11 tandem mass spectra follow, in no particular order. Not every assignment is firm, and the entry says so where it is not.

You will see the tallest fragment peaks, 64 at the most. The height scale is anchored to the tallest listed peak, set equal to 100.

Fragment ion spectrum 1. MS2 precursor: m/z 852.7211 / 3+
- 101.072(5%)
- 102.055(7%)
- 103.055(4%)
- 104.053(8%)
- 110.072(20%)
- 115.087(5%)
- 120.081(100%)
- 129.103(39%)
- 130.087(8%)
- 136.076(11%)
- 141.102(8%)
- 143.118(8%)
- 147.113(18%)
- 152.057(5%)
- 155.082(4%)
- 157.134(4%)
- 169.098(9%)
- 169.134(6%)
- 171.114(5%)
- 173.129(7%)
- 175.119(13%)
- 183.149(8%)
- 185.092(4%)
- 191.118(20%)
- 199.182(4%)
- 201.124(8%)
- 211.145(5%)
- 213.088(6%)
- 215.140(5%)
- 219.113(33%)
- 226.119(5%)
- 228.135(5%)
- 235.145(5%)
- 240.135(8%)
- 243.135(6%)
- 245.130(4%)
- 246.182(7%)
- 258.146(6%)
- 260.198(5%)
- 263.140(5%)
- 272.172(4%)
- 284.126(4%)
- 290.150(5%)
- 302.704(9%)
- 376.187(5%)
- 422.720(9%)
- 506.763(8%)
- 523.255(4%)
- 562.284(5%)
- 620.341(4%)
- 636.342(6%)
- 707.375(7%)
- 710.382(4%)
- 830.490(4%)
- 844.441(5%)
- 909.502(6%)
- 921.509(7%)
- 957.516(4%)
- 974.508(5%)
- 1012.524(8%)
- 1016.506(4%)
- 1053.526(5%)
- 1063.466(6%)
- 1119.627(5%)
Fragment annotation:
147.113,y1+ +K
246.182,y2+ +V
562.284,y6+
1016.506,b9+
129.103,y1-H2O+
130.087,y1-NH3+
226.119,b4-H2O++
523.255,b5-NH3+
636.342,b6-NH3+
102.055,immonium E
104.053,immonium M
120.081,immonium F
Match: KPNEAIFSEFAGMAGADEEGSGDVK [0.60]

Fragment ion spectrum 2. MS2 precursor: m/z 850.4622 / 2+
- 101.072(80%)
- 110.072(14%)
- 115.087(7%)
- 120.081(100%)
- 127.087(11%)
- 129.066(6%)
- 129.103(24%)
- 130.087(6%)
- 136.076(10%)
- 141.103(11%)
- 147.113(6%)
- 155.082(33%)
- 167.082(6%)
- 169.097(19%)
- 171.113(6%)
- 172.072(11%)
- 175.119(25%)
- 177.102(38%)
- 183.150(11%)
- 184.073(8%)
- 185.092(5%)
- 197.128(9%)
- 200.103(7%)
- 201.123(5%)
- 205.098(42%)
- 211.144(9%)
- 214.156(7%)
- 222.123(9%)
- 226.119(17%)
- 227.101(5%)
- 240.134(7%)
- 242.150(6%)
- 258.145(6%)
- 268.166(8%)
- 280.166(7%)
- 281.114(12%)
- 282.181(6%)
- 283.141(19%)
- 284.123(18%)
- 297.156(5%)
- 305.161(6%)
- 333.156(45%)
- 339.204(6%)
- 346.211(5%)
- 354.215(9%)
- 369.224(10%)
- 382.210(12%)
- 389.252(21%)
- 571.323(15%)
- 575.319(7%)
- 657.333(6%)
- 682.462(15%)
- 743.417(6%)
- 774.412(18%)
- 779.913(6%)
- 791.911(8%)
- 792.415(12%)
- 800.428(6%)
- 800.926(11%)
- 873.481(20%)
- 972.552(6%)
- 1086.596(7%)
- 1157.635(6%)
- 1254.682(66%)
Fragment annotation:
175.119,y1+ +R
389.252,y3+ +LT
575.319,y5+ +AD
774.412,y7+ +AQ
873.481,y8+ +V
972.552,y9+ +V
1086.596,y10+ +N
1157.635,y11+ +A
1254.682,y12+ +P
205.098,b2+ +GF
333.156,b3+ +Q
177.102,a2+
305.161,a3+
141.103,int. PA-CO
169.097,int. PA
171.113,int. VA
183.150,int. LP-CO
200.103,int. AQ
211.144,int. LP
214.156,int. QL-CO
242.150,int. QL
282.181,int. LPA
283.141,int. PAN
339.204,int. QLP
382.210,int. PANV
101.072,immonium Q
120.081,immonium F
Match: GFQLPANVVAQADLTR [0.99]
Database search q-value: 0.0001 | Protein's organism: Neurospora crassa | Residues whose order the peaks leave open: G1-F2, A10-Q11, A12-D13, L14-T15

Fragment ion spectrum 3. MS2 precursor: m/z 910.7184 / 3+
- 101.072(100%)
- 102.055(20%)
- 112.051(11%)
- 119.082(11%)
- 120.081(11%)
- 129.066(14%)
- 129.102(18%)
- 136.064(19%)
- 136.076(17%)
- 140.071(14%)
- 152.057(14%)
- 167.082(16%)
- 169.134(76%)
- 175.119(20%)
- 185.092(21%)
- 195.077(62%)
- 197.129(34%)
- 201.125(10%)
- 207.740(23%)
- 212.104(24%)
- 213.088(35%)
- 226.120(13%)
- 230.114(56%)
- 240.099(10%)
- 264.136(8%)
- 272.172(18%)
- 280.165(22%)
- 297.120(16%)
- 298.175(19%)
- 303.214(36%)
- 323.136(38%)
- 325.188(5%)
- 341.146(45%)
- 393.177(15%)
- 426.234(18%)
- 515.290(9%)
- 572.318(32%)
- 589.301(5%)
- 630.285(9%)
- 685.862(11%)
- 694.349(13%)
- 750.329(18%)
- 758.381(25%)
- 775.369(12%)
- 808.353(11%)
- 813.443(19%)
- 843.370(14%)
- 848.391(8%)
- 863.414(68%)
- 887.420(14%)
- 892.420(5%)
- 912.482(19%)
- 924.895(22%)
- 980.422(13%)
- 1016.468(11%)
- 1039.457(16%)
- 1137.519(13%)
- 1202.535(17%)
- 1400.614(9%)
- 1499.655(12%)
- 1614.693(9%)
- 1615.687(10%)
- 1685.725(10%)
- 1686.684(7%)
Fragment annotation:
303.214,y2+ +RK
515.290,y4+ +PD
572.318,y5+ +G
758.381,y7+ +GE
887.420,y8+ +E
1016.468,y9+ +E
1202.535,y11+ +GE
129.102,y1-H2O+
1400.614,y13-H3PO4+
1499.655,y14-H3PO4+
750.329,y14-H3PO4++
1614.693,y15-H3PO4+
1685.725,y16-H3PO4+
843.370,y16-H3PO4++
924.895,y17-H3PO4++
1039.457,y19-H3PO4++
1137.519,y21-H3PO4++
213.088,b2-H2O+
341.146,b3-H2O+
102.055,a1+
280.165,int. PVT-H2O
298.175,int. PVT
325.188,int. QPV
393.177,int. TQY
426.234,int. TQPV
589.301,int. PVTQY
101.072,immonium Q
136.076,immonium Y
1615.687,y15-H3PO4+ isotope
Match: ETQPVTQYADVS[+79.9663]EGEEEGEGPDRK [0.99]
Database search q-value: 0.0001 | Protein's organism: Neurospora crassa | Residues whose order the peaks leave open: E1-E13, G14-E15, G18-E19, P21-D22, R23-K24

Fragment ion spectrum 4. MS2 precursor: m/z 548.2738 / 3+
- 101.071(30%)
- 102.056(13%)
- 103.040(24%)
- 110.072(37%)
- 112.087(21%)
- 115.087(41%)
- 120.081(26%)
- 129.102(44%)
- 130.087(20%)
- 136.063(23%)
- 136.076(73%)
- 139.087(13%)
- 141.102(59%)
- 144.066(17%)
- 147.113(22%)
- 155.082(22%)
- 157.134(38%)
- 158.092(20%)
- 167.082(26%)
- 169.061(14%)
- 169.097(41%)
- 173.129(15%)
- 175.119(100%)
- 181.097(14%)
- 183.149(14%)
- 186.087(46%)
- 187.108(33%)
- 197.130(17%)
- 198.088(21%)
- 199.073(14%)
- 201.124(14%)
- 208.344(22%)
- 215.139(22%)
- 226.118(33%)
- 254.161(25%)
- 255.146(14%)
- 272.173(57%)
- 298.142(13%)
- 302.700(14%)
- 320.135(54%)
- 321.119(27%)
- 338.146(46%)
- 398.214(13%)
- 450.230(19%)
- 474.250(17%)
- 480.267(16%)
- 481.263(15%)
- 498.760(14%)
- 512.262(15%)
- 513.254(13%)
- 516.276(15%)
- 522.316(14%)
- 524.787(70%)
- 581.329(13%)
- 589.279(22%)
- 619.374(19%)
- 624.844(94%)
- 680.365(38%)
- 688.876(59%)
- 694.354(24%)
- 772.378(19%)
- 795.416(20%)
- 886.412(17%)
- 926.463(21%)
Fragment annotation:
175.119,y1+ +R
169.097,b2+ +AP
158.092,y1-NH3+
795.416,y8-H3PO4+
398.214,y8-H3PO4++
524.787,y10-H3PO4++
581.329,y11-H3PO4++
624.844,y12-H3PO4++
688.876,y13-H3PO4++
141.102,a2+
101.071,immonium Q
112.087,immonium R-NH3
Match: APQSIPRPPS[+79.9663]AQASR [0.60] / APQSIPRPPSAQAS[+79.9663]R [0.30]
Protein's organism: Neurospora crassa

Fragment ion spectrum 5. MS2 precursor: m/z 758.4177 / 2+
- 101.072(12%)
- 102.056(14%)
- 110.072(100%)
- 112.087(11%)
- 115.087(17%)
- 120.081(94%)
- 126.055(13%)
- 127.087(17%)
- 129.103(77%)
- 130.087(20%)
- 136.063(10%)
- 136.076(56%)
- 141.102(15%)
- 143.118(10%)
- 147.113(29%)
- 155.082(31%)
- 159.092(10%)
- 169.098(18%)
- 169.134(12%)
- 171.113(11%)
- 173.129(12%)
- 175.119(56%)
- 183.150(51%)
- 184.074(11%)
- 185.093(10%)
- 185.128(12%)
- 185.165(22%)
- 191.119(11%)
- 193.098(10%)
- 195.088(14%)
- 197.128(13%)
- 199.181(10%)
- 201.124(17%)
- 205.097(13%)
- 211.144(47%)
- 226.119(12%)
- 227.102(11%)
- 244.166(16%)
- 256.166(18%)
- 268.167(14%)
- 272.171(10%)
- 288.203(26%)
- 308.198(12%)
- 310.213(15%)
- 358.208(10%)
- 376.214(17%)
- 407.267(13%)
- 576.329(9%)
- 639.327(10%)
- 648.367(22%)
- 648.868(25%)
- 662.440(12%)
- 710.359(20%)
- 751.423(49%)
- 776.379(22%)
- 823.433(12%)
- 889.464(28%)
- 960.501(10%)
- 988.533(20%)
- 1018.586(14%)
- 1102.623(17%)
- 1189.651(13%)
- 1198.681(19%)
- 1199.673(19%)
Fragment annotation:
175.119,y1+ +R
576.329,y5+
256.166,b3+ +AAL
823.433,b10-H2O+
115.087,a2+
102.056,immonium E
112.087,immonium R-NH3
Match: AALASGGELAVAKMAR [0.90]
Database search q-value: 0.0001 | Protein's organism: Neurospora crassa | Residues whose order the peaks leave open: A1-L3, A4-V11, A12-A15

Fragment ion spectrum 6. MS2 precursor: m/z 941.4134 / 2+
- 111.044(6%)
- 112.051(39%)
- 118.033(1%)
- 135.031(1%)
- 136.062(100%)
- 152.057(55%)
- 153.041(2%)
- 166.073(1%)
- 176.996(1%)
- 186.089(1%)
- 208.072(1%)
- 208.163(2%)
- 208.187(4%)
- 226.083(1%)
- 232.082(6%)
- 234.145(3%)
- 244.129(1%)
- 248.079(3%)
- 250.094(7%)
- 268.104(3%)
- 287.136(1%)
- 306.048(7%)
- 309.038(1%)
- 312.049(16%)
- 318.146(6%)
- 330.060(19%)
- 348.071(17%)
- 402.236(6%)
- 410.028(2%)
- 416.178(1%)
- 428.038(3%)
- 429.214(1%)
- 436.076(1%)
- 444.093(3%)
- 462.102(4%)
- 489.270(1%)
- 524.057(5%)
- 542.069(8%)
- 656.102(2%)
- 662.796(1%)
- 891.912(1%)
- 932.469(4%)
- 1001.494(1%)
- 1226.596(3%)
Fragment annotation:
234.145,y2+ +SK
402.236,y4+ +PA
489.270,y5+ +S
932.469,y10+
662.796,y13++ +PQS[+79.9663]
244.129,b3+ +AAT
429.214,b5+ +GQ
1001.494,y11-H3PO4+
1226.596,y13-H3PO4+
Match: AATGQEPQS[+79.9663]PTSSASPASK [0.85]
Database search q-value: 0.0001 | Protein's organism: Neurospora crassa | Residues whose order the peaks leave open: A1-T3, G4-Q5, P7-S9, P10-A14, P16-A17, S18-K19

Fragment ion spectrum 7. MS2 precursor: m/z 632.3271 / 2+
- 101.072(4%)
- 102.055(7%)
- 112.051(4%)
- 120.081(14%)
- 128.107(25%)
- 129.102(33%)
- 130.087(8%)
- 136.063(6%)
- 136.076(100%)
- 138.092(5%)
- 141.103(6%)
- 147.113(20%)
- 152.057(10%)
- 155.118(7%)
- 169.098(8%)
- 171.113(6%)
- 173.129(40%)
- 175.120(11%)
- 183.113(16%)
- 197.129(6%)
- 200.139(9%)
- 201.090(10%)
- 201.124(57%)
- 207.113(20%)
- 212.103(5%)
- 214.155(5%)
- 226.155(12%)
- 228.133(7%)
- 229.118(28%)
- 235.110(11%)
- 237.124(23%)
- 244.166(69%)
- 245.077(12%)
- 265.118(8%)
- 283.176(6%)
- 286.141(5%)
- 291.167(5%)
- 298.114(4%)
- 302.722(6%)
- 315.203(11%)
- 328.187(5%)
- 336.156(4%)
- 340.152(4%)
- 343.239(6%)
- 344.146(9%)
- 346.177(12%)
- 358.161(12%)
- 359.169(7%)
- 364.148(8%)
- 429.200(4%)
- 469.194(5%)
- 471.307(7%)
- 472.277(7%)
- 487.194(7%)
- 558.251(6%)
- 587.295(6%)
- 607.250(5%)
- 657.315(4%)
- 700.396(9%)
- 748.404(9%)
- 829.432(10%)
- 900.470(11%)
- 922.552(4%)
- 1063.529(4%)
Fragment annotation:
147.113,y1+ +K
244.166,y2+ +P
472.277,y4+ +EV
700.396,y6+ +LD
829.432,y7+ +E
900.470,y8+ +A
1063.529,y9+ +Y
201.124,b2+ +VT
129.102,y1-H2O+
130.087,y1-NH3+
226.155,y2-H2O+
183.113,b2-H2O+
346.177,b3-H2O+
173.129,a2+
197.129,int. VP
207.113,int. YA-CO
229.118,int. LD
235.110,int. YA
237.124,int. TY-CO
245.077,int. DE
265.118,int. TY
336.156,int. TYA
340.152,int. ELD-H2O
344.146,int. DEV
358.161,int. ELD
364.148,int. YAE
429.200,int. AELD
102.055,immonium E
136.076,immonium Y
Match: VTYAELDEVPK [0.99]
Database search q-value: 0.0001 | Protein's organism: Neurospora crassa | Residues whose order the peaks leave open: V1-T2, L6-D7, E8-V9

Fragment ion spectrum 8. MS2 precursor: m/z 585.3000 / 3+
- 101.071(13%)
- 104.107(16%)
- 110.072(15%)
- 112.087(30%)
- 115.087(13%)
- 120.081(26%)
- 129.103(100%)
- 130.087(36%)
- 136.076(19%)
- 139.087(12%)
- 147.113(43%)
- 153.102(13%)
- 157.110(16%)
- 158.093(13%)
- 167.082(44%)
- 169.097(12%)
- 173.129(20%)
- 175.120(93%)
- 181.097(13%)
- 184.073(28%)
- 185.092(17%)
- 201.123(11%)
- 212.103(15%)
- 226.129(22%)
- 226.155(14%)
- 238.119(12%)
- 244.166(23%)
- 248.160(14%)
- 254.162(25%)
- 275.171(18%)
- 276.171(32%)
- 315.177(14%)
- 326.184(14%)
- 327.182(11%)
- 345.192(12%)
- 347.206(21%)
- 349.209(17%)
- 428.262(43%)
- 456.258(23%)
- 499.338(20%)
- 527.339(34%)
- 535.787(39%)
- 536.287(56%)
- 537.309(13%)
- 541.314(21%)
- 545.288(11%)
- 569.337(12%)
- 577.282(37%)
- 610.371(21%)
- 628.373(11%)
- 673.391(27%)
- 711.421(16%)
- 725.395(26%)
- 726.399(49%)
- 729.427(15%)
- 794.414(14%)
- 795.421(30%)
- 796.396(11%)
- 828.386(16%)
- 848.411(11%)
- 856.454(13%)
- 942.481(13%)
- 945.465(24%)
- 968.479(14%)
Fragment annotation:
147.113,y1+ +K
248.160,y2+ +T
349.209,y3+ +T
673.391,y6+ +PNL
428.262,b4+
628.373,b6+ +VT
729.427,b7+ +T
129.103,y1-H2O+
130.087,y1-NH3+
856.454,y8-H3PO4+
120.081,b2-NH3++
610.371,b6-H2O+
711.421,b7-H2O+
112.087,immonium R-NH3
Match: RVTAVTTANS[+79.9663]PNLTTK [0.99]
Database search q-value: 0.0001 | Protein's organism: Neurospora crassa | Residues whose order the peaks leave open: R1-A4, V5-T6, A8-S10, P11-L13

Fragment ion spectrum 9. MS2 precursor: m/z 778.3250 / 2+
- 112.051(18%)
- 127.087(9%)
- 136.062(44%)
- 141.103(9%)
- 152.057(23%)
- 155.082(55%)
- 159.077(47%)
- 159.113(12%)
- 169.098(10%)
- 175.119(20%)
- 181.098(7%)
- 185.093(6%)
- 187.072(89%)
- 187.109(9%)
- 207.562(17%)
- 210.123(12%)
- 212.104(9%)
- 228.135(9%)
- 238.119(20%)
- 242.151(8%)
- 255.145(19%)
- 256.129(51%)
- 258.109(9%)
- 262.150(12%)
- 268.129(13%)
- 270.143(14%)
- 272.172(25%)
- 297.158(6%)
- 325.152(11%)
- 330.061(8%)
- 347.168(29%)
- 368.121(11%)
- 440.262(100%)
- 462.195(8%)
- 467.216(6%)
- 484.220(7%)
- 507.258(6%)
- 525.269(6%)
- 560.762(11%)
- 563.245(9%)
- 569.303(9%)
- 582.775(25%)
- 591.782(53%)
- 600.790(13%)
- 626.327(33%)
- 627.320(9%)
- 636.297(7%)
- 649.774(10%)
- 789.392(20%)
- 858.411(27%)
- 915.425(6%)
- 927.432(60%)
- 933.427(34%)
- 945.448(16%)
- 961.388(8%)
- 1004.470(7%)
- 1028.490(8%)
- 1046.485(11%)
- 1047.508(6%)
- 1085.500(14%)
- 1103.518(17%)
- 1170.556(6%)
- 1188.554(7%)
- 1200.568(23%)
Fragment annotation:
175.119,y1+ +R
272.172,y2+ +P
440.262,y4+ +PA
569.303,y5+ +E
626.327,y6+ +G
789.392,y7+ +Y
649.774,y12++
187.072,b2+ +DA
258.109,b3+ +A
255.145,y2-NH3+
858.411,y8-H3PO4+
945.448,y9-H3PO4+
1046.485,y10-H3PO4+
1103.518,y11-H3PO4+
1200.568,y12-H3PO4+
600.790,y12-H3PO4++
159.077,a2+
127.087,int. PG-CO
141.103,int. AP-CO
155.082,int. PG
169.098,int. AP
238.119,int. PGT-H2O
256.129,int. PGT
297.158,int. AAPG
Match: DAAPGTSS[+79.9663]YGEPAPR [0.90] / DAAPGTS[+79.9663]SYGEPAPR [0.05]
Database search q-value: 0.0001 | Protein's organism: Neurospora crassa | Residues whose order the peaks leave open: D1-A2, P4-S8, P12-A13

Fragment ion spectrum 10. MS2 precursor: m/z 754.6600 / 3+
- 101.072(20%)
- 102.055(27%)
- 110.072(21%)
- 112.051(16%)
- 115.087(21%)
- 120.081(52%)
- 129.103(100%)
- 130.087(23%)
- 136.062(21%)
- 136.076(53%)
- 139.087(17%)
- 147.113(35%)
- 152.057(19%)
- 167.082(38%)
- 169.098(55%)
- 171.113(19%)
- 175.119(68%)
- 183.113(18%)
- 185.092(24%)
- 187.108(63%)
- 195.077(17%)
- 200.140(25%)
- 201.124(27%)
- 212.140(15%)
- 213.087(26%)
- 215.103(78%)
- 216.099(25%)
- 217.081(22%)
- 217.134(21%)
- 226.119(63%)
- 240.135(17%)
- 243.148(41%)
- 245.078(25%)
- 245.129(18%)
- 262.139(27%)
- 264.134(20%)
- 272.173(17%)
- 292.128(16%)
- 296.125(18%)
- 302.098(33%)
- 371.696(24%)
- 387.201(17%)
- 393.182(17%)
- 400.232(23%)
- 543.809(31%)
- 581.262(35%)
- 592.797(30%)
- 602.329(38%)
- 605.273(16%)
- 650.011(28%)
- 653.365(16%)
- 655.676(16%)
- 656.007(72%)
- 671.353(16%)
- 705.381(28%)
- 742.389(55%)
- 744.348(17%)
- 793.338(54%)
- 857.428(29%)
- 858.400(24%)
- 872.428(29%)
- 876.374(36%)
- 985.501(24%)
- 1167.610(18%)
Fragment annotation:
147.113,y1+ +K
262.139,y2+ +D
393.182,y3+ +M
581.262,y5+ +TS
793.338,y7+ +PD
215.103,b2+ +VD
129.103,y1-H2O+
130.087,y1-NH3+
876.374,y8-H3PO4+
744.348,y14-H3PO4++
187.108,a2+
302.098,int. DEG
101.072,immonium Q
102.055,immonium E
136.076,immonium Y
Match: VDEGYISQGPNKT[+79.9663]PDTSMDK [0.85]
Protein's organism: Neurospora crassa | Residues whose order the peaks leave open: V1-D2, E3-T13, P14-D15, T16-S17

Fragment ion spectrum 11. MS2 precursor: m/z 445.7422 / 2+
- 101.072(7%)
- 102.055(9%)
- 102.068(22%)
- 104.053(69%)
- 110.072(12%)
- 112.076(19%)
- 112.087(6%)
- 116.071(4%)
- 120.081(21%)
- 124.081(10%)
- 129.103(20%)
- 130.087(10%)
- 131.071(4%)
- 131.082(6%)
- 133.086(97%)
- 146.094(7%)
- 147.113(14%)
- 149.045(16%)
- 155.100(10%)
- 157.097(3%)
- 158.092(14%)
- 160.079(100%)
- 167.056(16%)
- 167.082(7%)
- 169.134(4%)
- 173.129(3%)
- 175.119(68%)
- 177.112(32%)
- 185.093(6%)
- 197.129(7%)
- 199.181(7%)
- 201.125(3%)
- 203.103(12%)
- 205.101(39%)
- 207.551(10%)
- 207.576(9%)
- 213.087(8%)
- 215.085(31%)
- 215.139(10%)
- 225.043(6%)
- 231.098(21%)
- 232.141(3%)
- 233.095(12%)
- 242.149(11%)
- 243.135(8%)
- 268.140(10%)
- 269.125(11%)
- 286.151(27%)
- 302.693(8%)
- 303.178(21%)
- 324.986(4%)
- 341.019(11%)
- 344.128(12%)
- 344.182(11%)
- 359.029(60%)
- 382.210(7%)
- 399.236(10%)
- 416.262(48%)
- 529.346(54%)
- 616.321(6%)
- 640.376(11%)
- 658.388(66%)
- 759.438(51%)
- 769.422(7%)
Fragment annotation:
175.119,y1+ +R
303.178,y2+ +Q
416.262,y3+ +I
529.346,y4+ +I
658.388,y5+ +E
759.438,y6+ +T
233.095,b2+ +MT
158.092,y1-NH3+
286.151,y2-NH3+
399.236,y3-NH3+
640.376,y5-H2O+
215.085,b2-H2O+
344.128,b3-H2O+
205.101,a2+
203.103,int. TE-CO
213.087,int. TE-H2O
215.139,int. EI-CO
231.098,int. TE
242.149,int. IQ
243.135,int. EI
344.182,int. TEI
101.072,immonium Q
102.055,immonium E
104.053,immonium M
112.087,immonium R-NH3
Match: MTEIIQR [0.99]
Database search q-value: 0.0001 | Protein's organism: Neurospora crassa | Residues whose order the peaks leave open: none

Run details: Organism(s): Neurospora crassa. Protease: trypsin. For these measurements the instrument was Q Exactive.